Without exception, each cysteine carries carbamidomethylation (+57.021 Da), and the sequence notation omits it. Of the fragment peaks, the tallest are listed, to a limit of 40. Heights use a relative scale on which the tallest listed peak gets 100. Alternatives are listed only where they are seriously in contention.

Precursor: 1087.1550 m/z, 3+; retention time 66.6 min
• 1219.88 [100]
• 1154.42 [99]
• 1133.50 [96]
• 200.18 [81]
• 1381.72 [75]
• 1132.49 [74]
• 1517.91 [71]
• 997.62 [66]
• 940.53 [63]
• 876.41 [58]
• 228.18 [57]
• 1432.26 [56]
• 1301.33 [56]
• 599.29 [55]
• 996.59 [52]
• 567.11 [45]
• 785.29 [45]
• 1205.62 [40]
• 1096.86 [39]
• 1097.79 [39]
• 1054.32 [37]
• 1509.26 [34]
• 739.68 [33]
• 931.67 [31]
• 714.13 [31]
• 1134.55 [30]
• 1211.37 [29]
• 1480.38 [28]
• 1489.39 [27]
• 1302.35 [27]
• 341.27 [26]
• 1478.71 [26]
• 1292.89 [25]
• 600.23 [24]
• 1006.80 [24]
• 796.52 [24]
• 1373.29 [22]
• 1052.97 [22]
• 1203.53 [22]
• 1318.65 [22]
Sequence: NLGNTCYMNSILQCLCNAPHLADYFNR [fairly high]
Theoretical neutral mass: 3258.4467 Da | Error: -1.1 ppm | Share of listed intensity explained: 32% | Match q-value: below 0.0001 | Measured neutral mass: 3258.443 Da | Residues whose order the peaks leave open: N1-L2, G3-N9, Q13-N17, P19-L21, Y24-R27
Fragment assignments:
599.29  y4
714.13  y5
785.29  y6
1132.49  y9
1203.53  y10
996.59  y16(2+)
1052.97  y17(2+)
1096.86  y18(2+)
228.18  b2
1381.72  b12
200.18  a2
600.23  y4 13C

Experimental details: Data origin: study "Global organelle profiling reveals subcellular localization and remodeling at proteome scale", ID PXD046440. Species listed for the study: Homo sapiens and Human coronavirus OC43. Conditions of this sample: strain: HEK293; material: cells. Enzyme used for proteolysis: trypsin. The peptide ions were fragmented by HCD; the mass spectrometer was Orbitrap Fusion Lumos. Low-resolution MS/MS; allow 0.5 m/z on fragment masses.